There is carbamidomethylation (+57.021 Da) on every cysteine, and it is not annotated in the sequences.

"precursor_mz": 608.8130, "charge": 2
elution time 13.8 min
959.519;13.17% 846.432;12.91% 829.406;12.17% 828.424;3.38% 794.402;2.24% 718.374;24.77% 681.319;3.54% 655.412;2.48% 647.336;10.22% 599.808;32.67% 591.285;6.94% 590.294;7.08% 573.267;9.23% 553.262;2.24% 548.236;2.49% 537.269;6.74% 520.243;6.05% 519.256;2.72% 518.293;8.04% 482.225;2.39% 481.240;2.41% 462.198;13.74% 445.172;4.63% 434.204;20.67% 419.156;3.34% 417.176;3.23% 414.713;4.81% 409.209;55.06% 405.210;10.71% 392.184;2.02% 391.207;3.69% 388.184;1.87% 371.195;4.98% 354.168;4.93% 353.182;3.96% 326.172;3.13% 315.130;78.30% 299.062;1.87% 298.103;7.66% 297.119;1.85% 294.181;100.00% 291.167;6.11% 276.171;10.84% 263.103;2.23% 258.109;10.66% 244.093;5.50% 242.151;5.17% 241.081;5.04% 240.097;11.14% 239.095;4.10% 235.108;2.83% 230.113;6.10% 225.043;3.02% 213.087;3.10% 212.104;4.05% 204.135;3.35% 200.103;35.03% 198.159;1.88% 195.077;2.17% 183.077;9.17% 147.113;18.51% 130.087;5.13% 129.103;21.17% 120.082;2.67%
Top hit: QEIQAEINSGK
Estimated confidence: 0.99
Lower-ranked matches: -
Calculated monoisotopic mass: 1215.6095 Da
Explained intensity: 36%
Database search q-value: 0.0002
Protein match: malate synthase (mls, A0A2B4RM31)
Observed mass: 1215.611 Da
Order not shown by the fragments: Q1-E2
What each peak is: 129.103 is y1-H2O, 130.087 is y1-NH3, 147.113 is y1, 204.135 is y2, 230.113 is a2, 240.097 is b2-H2O, 241.081 is b2-NH3, 258.109 is b2, 291.167 is y3, 353.182 is b3-H2O, 354.168 is b3-NH3, 371.195 is b3, 388.184 is y4-NH3, 405.210 is y4, 414.713 is y8-H2O++, 481.240 is b4-H2O, 482.225 is b4-NH3, 518.293 is y5, 553.262 is b5-NH3, 599.808 is precursor-H2O++, 647.336 is y6, 681.319 is b6-H2O, 718.374 is y7, 794.402 is b7-H2O, 828.424 is y8-H2O, 829.406 is y8-NH3, 846.432 is y8, 959.519 is y9

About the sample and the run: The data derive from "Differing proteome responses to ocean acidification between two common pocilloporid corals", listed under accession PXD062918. This sample is of Stylophora pistillata origin. The sample: material: whole body tissue; treatment: seawater pCO2 ~480 ppm (control); time: 62 days; medium: seawater at 28 C; method: Q Exactive HF, label-free. Digestion was done with trypsin. Fragmentation mode: HCD.